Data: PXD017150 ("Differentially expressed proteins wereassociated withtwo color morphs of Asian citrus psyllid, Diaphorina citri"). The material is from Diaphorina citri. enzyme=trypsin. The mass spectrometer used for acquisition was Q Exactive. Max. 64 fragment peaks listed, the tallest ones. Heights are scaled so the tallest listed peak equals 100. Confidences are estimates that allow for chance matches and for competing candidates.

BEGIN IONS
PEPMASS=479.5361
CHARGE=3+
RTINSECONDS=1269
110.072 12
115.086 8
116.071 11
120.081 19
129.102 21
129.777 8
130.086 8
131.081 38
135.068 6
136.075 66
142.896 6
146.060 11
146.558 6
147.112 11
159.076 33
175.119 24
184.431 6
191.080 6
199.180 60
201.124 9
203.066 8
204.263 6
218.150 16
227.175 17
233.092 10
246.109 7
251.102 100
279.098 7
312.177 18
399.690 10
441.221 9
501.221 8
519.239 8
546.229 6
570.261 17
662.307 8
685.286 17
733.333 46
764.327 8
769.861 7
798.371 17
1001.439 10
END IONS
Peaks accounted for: 110.072: H immonium, 131.081: SA-CO internal, 136.075: Y immonium, 159.076: SA internal, 175.119: y1, 203.066: SD internal, 246.109: SAS internal, 251.102: a2, 279.098: b2, 312.177: y2, 399.690: y6^2, 441.221: y3, 570.261: y4, 685.286: y5, 798.371: y6
Best hit: DYSASDLDEEHR
ID confidence: 99%
Modifications: none
Chemical formula: C58H85N17O26
Bond coverage: 7 of 11
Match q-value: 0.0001
Observed mass: 1435.586 Da